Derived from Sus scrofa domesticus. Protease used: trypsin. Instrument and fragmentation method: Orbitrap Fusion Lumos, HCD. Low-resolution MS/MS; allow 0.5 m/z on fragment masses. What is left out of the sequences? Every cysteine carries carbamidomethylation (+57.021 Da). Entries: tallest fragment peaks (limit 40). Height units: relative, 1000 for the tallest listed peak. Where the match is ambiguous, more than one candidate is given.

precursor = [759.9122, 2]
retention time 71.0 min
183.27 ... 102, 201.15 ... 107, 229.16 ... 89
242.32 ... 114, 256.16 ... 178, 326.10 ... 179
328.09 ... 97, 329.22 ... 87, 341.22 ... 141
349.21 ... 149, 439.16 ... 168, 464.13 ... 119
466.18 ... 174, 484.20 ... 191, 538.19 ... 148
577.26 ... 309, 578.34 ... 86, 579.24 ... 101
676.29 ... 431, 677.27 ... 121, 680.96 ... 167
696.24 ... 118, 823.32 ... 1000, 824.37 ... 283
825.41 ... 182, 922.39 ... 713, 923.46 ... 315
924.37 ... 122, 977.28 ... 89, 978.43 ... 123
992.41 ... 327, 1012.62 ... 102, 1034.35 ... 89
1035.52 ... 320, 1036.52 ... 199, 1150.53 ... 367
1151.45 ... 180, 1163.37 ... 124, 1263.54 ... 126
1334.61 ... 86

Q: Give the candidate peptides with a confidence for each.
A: TGPLDLVFVIDSSR
Posterior probability: 99%

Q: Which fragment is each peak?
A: 256.16 = b3 | 341.22 = a4 | 349.21 = y3 | 464.13 = y4 | 466.18 = b5-H2O | 484.20 = b5 | 577.26 = y5 | 578.34 = y5 isotope | 579.24 = b6-H2O | 676.29 = y6 | 677.27 = y6 isotope | 680.96 = y12 2+ | 696.24 = b7 | 823.32 = y7 | 824.37 = y7 isotope | 922.39 = y8 | 923.46 = y8 isotope | 1035.52 = y9 | 1036.52 = y9 isotope | 1150.53 = y10 | 1151.45 = y10 isotope | 1263.54 = y11

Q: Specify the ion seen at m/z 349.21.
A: The peak at m/z 349.21 comes from y3, that is, the last 3 residues (SSR), charge 1+.

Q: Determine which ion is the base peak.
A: The peak at m/z 823.32 is y7: the last 7 residues (FVIDSSR), charge 1+.

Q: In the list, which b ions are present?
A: b3, b5 and b7.

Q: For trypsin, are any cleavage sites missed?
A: None were missed.